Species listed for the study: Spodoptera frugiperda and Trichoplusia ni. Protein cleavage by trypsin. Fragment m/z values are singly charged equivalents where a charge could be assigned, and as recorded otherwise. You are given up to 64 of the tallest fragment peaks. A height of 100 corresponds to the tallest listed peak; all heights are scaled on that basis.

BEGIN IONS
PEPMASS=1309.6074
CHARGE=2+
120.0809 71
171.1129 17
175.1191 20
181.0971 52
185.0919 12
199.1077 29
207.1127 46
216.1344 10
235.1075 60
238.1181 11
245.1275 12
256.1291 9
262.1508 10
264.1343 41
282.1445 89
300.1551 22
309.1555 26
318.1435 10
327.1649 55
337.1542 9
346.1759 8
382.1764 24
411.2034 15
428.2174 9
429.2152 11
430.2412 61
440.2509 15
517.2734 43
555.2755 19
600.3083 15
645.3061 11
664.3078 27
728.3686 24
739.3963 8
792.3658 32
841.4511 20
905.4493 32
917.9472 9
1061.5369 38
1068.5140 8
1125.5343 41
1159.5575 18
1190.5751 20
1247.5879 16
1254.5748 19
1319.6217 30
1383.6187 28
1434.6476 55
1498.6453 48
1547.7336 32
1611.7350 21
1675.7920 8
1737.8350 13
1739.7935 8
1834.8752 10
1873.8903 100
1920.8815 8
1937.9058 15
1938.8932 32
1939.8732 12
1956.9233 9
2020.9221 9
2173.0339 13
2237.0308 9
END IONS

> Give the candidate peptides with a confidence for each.
SFFPTTPTQIDEEGYLQM[+15.9949]SPASR - secure

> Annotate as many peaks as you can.
120.0809 imm(F), 171.1129 PT-CO internal, 175.1191 y1, 181.0971 PT-H2O internal, 185.0919 SP internal, 199.1077 PT internal, 207.1127 a2, 235.1075 b2, 238.1181 SPA-H2O internal, 245.1275 y2-NH3, 256.1291 SPA internal, 262.1508 y2, 282.1445 PTT-H2O internal, 300.1551 PTT internal, 309.1555 PTQ-H2O internal, 327.1649 PTQ internal, 346.1759 FPT internal, 382.1764 b3, 430.2412 y4, 440.2509 PTQI internal, 517.2734 y5, 555.2755 PTQID internal, 600.3083 y6-CH4SO, 664.3078 y6, 728.3686 y7-CH4SO, 792.3658 y7, 841.4511 y8-CH4SO, 905.4493 y8, 1061.5369 y10-CH4SO, 1068.5140 y9, 1125.5343 y10, 1190.5751 y11-CH4SO, 1254.5748 y11, 1319.6217 y12-CH4SO, 1383.6187 y12, 1434.6476 y13-CH4SO, 1498.6453 y13, 1547.7336 y14-CH4SO, 1611.7350 y14, 1675.7920 y15-CH4SO, 1739.7935 y15, 1873.8903 y17-CH4SO, 1937.9058 y17, 1938.8932 y17 isotope, 2020.9221 y18-H2O, 2173.0339 y20-CH4SO, 2237.0308 y20

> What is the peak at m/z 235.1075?
m/z 235.1075 is b2: the first 2 residues (SF), charge 1+.